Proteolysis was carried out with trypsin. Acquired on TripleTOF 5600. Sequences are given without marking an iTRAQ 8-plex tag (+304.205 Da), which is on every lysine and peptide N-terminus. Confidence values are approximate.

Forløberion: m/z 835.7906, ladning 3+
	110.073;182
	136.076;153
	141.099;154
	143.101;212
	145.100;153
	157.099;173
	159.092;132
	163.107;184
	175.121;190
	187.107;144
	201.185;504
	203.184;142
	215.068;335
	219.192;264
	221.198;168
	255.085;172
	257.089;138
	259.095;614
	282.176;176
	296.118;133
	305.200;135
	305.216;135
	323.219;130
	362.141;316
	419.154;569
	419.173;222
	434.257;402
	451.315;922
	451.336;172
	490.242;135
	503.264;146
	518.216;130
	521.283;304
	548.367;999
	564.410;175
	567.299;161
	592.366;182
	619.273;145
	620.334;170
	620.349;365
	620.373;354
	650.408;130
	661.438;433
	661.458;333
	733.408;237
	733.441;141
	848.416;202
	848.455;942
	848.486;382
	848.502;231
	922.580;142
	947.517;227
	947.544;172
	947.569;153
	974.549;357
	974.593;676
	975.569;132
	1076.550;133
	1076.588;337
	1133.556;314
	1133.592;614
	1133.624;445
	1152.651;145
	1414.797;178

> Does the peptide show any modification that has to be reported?
The answer is no.

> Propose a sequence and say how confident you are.
ESVIDVEGLVSVPSEPIK
Match confidence: firm

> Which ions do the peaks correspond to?
451.315 (y1), 564.410 (y2), 661.458 (y3), 974.593 (y6), 434.257 (b1), 521.283 (b2), 620.349 (b3), 733.441 (b4), 848.455 (b5), 947.544 (b6), 1076.588 (b7), 1133.592 (b8), 1414.797 (b11-H2O), 592.366 (a3), 305.216 (intact tag)